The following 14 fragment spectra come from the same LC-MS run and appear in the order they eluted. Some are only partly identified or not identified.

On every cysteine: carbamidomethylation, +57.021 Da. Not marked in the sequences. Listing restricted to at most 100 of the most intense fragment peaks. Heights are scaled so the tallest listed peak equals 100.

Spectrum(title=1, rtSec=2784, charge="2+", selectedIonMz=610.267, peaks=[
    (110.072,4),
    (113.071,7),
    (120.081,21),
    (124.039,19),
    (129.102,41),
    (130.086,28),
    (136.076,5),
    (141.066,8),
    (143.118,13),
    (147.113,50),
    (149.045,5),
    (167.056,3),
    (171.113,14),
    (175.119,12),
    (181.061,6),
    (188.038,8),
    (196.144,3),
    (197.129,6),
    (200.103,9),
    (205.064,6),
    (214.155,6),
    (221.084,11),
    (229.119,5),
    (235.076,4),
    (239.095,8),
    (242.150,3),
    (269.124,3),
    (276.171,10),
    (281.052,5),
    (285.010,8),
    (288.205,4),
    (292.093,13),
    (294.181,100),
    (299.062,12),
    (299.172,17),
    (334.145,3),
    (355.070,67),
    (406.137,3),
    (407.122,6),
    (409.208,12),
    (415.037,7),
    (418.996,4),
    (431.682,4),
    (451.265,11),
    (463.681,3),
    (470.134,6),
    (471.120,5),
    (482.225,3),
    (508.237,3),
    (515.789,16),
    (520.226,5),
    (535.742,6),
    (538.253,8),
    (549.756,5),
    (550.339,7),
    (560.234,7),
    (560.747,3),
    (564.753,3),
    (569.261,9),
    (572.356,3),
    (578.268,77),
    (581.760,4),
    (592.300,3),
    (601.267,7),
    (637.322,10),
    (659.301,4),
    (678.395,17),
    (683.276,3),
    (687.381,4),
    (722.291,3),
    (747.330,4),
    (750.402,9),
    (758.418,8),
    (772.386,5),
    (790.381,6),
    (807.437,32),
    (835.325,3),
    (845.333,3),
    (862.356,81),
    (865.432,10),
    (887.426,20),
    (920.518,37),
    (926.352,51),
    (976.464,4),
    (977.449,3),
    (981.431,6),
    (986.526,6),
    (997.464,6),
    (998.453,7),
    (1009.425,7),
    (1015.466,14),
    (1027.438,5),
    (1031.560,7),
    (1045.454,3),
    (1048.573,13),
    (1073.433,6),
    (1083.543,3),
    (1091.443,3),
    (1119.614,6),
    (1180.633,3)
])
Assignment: GM[Oxidation]QDLVEDFK and a sodium ion in place of a proton (+21.982 Da), position not fixed by the fragments (90%)
Identified fragments: 147.113 = y1, 294.181 = y2, 409.208 = y3, 538.253 = y4, 637.322 = y5, 750.402 = y6, 887.426 = y7, 1015.466 = y8, 508.237 = y8^2, 581.760 = y9^2, 205.064 = b2, 470.134 = b4, 926.352 = b8, 1073.433 = b9, 129.102 = y1-H2O, 130.086 = y1-NH3, 276.171 = y2-H2O, 997.464 = y8-H2O, 998.453 = y8-NH3, 549.756 = y9-CH4SO^2, 141.066 = b2-CH4SO, 269.124 = b3-CH4SO, 406.137 = b4-CH4SO, 747.330 = b7-CH4SO, 862.356 = b8-CH4SO, 1009.425 = b9-CH4SO, 578.268 = precursor-CH4SO^2, 601.267 = precursor-H2O^2, 120.081 = immonium F

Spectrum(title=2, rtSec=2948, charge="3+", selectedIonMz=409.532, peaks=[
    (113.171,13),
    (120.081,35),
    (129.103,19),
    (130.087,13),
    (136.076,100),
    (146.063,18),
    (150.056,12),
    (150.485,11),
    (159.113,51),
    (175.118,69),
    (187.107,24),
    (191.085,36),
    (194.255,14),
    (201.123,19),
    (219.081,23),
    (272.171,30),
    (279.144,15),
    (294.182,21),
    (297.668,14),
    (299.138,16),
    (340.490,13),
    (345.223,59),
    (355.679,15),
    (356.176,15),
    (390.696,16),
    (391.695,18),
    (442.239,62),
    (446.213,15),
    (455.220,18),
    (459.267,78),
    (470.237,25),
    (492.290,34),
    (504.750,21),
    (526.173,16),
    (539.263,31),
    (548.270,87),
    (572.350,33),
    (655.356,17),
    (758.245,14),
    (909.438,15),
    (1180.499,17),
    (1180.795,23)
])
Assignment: MSVEADINGLR with a sodium ion in place of a proton (+21.982 Da); the site is not settled (90%)
Identified fragments: 175.118 = y1, 345.223 = y3, 459.267 = y4, 572.350 = y5, 390.696 = y7^2, 909.438 = y8, 455.220 = y8^2, 504.750 = y9^2, 548.270 = y10^2, 219.081 = b2, 442.239 = y4-NH3, 446.213 = y8-H2O^2, 539.263 = y10-H2O^2, 191.085 = a2, 159.113 = SV-CO internal, 187.107 = SV internal

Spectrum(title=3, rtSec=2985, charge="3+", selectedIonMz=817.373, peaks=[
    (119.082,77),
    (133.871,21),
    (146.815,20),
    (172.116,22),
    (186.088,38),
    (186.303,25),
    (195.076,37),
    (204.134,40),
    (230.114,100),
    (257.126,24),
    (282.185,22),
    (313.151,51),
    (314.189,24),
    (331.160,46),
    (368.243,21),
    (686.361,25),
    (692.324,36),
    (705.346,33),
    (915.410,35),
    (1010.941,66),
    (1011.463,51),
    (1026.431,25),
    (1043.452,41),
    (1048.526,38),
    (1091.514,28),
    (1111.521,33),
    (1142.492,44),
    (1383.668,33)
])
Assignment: TQTVCNFTDGALVQHQEW[Oxidation]DGK (35%)
Identified fragments: 204.134 = y2, 915.410 = y7, 1043.452 = y8, 1383.668 = y12, 692.324 = y12^2, 1010.941 = y17^2, 230.114 = b2, 331.160 = b3, 1026.431 = y8-NH3, 313.151 = b3-H2O

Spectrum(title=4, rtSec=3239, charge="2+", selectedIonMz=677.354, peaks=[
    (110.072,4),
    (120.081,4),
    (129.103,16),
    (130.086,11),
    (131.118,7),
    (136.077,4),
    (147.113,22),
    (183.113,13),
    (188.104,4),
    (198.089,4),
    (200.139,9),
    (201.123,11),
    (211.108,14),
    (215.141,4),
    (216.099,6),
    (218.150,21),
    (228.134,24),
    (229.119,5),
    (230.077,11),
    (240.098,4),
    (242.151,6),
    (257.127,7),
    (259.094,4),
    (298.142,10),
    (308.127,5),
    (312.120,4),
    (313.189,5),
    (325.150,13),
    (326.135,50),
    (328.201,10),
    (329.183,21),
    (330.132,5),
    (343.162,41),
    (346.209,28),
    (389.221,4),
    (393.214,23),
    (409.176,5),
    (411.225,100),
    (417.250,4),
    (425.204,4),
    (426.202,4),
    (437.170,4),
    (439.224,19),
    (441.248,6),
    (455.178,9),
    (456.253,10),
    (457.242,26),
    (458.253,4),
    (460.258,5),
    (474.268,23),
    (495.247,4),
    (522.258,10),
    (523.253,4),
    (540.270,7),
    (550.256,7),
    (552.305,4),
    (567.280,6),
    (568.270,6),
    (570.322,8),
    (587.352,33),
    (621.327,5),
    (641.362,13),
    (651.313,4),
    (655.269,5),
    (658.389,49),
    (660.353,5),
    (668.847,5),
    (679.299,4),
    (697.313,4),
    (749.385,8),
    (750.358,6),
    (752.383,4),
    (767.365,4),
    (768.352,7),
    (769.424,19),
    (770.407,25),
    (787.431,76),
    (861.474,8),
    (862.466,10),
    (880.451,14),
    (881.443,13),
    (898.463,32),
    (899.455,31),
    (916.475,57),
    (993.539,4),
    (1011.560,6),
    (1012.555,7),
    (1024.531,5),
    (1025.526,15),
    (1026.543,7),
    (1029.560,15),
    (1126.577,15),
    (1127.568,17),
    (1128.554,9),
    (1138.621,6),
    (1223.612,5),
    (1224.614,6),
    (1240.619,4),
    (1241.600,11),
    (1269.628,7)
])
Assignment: LND[Dehydrated]LEEALQQAK (75%); else LNDLE[Dehydrated]EALQQAK (5%)
Identified fragments (top candidate): 147.113 = y1, 218.150 = y2, 346.209 = y3, 474.268 = y4, 587.352 = y5, 658.389 = y6, 787.431 = y7, 916.475 = y8, 1029.560 = y9, 1126.577 = y10, 1240.619 = y11, 228.134 = b2, 325.150 = b3, 567.280 = b5, 767.365 = b7, 129.103 = y1-H2O, 130.086 = y1-NH3, 201.123 = y2-NH3, 328.201 = y3-H2O, 329.183 = y3-NH3, 457.242 = y4-NH3, 570.322 = y5-NH3, 641.362 = y6-NH3, 769.424 = y7-H2O, 770.407 = y7-NH3, 898.463 = y8-H2O, 899.455 = y8-NH3, 211.108 = b2-NH3, 308.127 = b3-NH3, 550.256 = b5-NH3, 679.299 = b6-NH3, 200.139 = a2, 668.847 = precursor-NH3^2, 242.151 = LQ internal, 257.127 = QQ internal, 259.094 = EE internal, 312.120 = EEA-H2O internal, 313.189 = ALQ internal, 330.132 = EEA internal, 441.248 = ALQQ internal

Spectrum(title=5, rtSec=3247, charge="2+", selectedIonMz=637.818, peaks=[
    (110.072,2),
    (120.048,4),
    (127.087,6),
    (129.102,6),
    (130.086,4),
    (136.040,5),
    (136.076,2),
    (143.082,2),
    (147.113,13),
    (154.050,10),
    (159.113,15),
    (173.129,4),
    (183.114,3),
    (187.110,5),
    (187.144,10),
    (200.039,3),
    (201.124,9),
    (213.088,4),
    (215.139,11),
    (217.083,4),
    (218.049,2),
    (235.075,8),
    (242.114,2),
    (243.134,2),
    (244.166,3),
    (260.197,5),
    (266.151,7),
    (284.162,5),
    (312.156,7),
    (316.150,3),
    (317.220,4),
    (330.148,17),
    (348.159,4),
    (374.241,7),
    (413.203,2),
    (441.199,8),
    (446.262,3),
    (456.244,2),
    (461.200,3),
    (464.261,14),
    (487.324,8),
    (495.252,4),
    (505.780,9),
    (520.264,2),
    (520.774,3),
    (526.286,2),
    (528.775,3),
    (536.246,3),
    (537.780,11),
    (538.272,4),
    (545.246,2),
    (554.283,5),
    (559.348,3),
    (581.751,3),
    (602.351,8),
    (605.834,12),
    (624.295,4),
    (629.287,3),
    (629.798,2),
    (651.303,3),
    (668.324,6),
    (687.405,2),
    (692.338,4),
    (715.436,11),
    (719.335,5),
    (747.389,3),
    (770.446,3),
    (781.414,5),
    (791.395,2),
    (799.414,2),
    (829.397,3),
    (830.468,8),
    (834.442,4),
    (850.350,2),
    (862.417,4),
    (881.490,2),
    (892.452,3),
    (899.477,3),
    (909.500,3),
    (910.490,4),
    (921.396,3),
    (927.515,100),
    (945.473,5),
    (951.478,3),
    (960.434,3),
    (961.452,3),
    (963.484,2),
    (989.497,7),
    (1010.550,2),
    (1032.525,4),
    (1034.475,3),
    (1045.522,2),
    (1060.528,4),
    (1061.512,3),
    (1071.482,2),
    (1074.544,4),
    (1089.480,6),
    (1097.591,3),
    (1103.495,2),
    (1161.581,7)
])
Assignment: T[Dehydrated]DLEM[Oxidation]QIEGLK (15%); else TD[Dehydrated]LEM[Oxidation]QIEGLK (10%); else TDLE[Dehydrated]M[Oxidation]QIEGLK (10%)
Identified fragments (top candidate): 147.113 = y1, 260.197 = y2, 317.220 = y3, 446.262 = y4, 559.348 = y5, 687.405 = y6, 834.442 = y7, 963.484 = y8, 312.156 = b3, 441.199 = b4, 129.102 = y1-H2O, 130.086 = y1-NH3, 770.446 = y7-CH4SO, 945.473 = y8-H2O, 284.162 = a3, 413.203 = a4

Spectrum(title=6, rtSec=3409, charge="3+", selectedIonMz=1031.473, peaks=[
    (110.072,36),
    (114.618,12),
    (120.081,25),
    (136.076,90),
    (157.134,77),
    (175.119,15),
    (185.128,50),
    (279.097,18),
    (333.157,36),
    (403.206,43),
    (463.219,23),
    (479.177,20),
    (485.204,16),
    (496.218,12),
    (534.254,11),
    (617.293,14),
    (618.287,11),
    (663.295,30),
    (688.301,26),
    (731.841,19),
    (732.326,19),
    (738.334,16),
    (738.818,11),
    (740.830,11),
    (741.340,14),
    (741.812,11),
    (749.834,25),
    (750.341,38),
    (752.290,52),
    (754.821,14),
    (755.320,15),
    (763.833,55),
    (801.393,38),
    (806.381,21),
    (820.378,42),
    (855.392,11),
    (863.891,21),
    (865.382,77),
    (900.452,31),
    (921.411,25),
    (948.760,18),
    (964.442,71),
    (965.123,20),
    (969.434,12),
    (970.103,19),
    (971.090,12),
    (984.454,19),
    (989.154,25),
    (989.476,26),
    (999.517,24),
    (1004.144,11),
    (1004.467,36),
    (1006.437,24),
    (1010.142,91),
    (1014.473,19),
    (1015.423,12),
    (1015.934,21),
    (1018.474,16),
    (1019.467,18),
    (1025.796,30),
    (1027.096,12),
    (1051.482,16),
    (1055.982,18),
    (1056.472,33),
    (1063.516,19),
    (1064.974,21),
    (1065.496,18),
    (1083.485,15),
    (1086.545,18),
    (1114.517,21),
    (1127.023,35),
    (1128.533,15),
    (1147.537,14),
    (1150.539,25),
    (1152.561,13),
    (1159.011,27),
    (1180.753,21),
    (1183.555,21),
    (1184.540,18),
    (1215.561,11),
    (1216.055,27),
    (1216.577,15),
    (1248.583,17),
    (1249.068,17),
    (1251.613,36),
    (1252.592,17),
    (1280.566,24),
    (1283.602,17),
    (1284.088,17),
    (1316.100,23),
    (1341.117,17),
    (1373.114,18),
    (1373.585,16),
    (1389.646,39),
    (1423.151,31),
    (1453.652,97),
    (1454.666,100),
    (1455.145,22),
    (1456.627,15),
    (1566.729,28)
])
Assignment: unidentified

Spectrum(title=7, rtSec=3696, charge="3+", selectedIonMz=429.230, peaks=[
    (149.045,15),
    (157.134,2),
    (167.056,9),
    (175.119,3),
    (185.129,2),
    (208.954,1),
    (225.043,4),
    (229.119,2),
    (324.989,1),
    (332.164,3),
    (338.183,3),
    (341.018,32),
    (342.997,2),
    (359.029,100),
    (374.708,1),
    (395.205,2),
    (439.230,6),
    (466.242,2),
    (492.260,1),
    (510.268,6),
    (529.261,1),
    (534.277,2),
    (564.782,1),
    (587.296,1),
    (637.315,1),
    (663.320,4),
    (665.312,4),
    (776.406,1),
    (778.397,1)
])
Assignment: LALDVEIATYR and a sodium ion in place of a proton (+21.982 Da), position not fixed by the fragments (40%)
Identified fragments: 175.119 = y1, 338.183 = y2, 439.230 = y3, 510.268 = y4, 185.129 = b2, 492.260 = y4-H2O, 157.134 = a2

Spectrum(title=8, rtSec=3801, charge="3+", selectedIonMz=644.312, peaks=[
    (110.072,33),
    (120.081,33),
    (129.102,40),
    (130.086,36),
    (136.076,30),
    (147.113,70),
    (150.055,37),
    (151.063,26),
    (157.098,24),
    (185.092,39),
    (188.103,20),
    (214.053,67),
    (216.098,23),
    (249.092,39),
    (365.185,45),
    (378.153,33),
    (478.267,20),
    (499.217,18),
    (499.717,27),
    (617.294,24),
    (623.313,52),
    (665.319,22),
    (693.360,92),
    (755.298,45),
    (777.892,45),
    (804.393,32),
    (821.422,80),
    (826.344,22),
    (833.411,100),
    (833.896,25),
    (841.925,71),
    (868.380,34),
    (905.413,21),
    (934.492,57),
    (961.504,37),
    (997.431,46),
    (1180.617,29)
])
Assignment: TM[Oxidation]QNLEIELQSQLSMK with a sodium ion in place of a proton (+21.982 Da); the site is not settled (90%)
Identified fragments: 147.113 = y1, 365.185 = y3, 478.267 = y4, 693.360 = y6, 821.422 = y7, 934.492 = y8, 777.892 = y13^2, 841.925 = y14^2, 249.092 = b2, 755.298 = b6, 868.380 = b7, 997.431 = b8, 129.102 = y1-H2O, 130.086 = y1-NH3, 804.393 = y7-NH3, 833.411 = y14-NH3^2, 185.092 = b2-CH4SO, 188.103 = QS-CO internal, 216.098 = QS internal

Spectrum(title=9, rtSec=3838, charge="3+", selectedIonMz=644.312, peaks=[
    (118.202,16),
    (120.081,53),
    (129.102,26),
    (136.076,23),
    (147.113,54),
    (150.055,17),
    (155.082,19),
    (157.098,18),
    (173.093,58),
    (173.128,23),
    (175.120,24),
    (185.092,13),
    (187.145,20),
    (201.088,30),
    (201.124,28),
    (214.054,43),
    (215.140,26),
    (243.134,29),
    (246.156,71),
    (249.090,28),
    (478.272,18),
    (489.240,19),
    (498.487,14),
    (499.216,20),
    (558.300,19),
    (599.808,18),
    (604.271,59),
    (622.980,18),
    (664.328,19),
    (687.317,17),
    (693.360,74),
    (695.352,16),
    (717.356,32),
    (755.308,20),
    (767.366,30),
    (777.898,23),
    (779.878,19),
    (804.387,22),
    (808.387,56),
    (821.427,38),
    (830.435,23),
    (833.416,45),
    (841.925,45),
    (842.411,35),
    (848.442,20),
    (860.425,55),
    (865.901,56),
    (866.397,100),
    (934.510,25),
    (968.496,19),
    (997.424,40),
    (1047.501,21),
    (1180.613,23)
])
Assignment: TM[Oxidation]QNLEIELQSQLSMK with a sodium ion in place of a proton (+21.982 Da) (unlocalised) (90%)
Identified fragments: 147.113 = y1, 478.272 = y4, 693.360 = y6, 821.427 = y7, 934.510 = y8, 599.808 = y10^2, 664.328 = y11^2, 777.898 = y13^2, 841.925 = y14^2, 249.090 = b2, 604.271 = b5, 997.424 = b8, 129.102 = y1-H2O, 804.387 = y7-NH3, 1180.613 = y10-H2O, 833.416 = y14-NH3^2, 185.092 = b2-CH4SO, 622.980 = precursor-CH4SO^3

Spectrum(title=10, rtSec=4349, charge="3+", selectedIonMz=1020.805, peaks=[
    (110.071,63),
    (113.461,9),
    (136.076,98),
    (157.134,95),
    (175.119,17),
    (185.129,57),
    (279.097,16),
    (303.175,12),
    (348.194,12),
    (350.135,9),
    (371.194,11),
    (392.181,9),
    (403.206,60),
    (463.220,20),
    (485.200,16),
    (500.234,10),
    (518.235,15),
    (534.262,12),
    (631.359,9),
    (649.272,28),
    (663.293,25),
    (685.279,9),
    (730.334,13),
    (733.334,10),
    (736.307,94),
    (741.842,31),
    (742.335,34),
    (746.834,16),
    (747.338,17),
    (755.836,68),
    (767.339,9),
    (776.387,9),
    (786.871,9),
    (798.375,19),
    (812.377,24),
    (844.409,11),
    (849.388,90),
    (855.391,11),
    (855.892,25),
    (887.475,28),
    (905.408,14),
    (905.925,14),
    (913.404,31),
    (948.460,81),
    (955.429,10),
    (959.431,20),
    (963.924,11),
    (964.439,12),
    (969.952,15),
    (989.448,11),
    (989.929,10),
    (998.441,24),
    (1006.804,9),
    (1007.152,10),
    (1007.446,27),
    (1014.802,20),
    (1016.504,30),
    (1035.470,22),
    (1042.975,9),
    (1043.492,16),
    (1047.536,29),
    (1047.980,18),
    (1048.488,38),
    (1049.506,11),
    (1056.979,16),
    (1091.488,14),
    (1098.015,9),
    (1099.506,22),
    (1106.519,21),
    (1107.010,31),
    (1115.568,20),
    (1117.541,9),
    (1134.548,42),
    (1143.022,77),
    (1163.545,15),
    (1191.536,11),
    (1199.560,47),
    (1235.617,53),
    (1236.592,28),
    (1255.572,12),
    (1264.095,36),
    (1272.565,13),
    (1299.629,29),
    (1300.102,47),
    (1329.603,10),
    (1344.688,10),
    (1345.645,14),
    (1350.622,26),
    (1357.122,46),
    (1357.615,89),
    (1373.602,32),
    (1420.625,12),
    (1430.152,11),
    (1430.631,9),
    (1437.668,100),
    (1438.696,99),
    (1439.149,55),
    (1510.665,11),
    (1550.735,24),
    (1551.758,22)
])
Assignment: no peptide assigned

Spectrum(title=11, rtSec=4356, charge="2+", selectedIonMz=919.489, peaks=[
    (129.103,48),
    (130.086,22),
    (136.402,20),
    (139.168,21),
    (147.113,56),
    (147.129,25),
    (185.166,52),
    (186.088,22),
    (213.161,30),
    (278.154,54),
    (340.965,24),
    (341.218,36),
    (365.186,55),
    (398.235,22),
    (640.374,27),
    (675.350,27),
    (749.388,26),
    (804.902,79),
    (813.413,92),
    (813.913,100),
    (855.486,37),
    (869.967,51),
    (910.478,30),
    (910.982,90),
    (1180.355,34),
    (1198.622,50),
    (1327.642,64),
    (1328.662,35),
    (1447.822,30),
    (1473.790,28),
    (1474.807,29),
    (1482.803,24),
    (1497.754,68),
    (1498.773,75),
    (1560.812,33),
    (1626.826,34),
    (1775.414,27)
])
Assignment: VLQGLEIELQSQLSMK, carrying a sodium ion in place of a proton (+21.982 Da) at an undetermined site (90%)
Identified fragments: 147.113 = y1, 278.154 = y2, 365.186 = y3, 1198.622 = y10, 1327.642 = y11, 1497.754 = y13, 749.388 = y13^2, 813.413 = y14^2, 869.967 = y15^2, 213.161 = b2, 341.218 = b3, 398.235 = b4, 640.374 = b6, 1473.790 = b13, 1560.812 = b14, 129.103 = y1-H2O, 130.086 = y1-NH3, 675.350 = y6-H2O, 804.902 = y14-NH3^2, 185.166 = a2, 910.478 = precursor-H2O^2, 910.982 = precursor-NH3^2, 186.088 = QG internal, 813.913 = y14^2+i

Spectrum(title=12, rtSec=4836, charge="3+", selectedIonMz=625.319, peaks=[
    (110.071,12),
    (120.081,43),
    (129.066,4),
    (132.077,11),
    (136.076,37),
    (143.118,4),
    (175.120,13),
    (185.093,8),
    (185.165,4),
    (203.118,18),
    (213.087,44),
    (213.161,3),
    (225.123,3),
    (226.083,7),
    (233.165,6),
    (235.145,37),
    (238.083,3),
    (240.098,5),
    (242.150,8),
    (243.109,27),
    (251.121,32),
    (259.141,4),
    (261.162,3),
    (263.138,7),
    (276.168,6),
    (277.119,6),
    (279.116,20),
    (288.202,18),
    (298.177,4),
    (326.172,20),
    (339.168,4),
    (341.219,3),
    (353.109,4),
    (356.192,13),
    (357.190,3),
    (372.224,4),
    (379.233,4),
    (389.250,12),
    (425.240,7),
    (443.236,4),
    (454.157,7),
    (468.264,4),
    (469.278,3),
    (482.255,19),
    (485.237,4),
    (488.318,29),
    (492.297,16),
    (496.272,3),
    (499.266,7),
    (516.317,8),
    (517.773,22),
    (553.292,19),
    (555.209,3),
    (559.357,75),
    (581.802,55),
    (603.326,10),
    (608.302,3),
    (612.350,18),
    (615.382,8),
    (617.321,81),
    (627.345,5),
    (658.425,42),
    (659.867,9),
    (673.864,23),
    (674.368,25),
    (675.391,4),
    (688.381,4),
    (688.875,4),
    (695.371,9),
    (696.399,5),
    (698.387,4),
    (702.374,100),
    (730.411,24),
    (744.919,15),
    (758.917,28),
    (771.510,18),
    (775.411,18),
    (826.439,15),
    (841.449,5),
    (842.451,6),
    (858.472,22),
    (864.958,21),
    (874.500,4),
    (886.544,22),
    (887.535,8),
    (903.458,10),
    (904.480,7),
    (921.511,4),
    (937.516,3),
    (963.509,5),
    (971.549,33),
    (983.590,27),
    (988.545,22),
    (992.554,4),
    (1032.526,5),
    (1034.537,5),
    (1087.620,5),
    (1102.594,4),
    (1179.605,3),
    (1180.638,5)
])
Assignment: QNLEPLFEQYIN[Ammonia-loss]NLR (35%); else QNLEPLFEQYINN[Ammonia-loss]LR (35%)
Identified fragments (top candidate): 175.120 = y1, 288.202 = y2, 499.266 = y4, 612.350 = y5, 775.411 = y6, 903.458 = y7, 1032.526 = y8, 243.109 = b2, 356.192 = b3, 485.237 = b4, 695.371 = b6, 842.451 = b7, 226.083 = b2-NH3, 339.168 = b3-NH3, 120.081 = immonium F, 136.076 = immonium Y

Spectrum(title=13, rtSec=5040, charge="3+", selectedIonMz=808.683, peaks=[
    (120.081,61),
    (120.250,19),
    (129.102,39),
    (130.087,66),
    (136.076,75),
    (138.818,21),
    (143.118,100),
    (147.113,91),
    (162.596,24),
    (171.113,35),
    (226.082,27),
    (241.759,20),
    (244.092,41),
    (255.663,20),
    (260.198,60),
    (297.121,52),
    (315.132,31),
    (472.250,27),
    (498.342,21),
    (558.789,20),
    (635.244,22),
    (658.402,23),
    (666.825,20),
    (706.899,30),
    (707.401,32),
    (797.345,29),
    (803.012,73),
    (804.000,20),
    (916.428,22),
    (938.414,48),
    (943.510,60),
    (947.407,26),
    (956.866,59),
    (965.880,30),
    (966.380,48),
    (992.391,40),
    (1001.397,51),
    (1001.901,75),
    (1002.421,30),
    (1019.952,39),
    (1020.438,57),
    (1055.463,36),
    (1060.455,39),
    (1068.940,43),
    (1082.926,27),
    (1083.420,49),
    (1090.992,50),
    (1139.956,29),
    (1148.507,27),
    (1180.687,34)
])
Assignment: ENAAYFQFFEEAQSTEAYLK with a calcium ion in place of two protons (+37.947 Da); the site is not settled (40%)
Identified fragments: 147.113 = y1, 260.198 = y2, 938.414 = y15^2, 1019.952 = y16^2, 1055.463 = y17^2, 1090.992 = y18^2, 244.092 = b2, 315.132 = b3, 129.102 = y1-H2O, 130.087 = y1-NH3, 226.082 = b2-H2O, 297.121 = b3-H2O, 803.012 = precursor-NH3^3, 120.081 = immonium F, 136.076 = immonium Y

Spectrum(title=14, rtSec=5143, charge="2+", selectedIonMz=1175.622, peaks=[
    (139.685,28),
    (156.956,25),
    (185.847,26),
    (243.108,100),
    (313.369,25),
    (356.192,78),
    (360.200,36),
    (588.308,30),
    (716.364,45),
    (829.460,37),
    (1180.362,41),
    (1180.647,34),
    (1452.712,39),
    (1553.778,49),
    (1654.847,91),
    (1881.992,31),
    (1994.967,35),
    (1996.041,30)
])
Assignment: NQILNLTTDN[Ammonia-loss]ANILLQIDNAR (20%); else NQILNLTTDNAN[Ammonia-loss]ILLQIDNAR (20%)
Identified fragments (top candidate): 360.200 = y3, 588.308 = y5, 716.364 = y6, 829.460 = y7, 1553.778 = y14, 1654.847 = y15, 1881.992 = y17, 243.108 = b2, 356.192 = b3

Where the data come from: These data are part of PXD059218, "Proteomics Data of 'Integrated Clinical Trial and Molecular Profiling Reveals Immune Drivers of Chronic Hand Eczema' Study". The biological source of the sample is Homo sapiens. Recorded for this sample: material: skin. The protease here was trypsin. MS/MS on Orbitrap Exploris 480, fragmentation by HCD.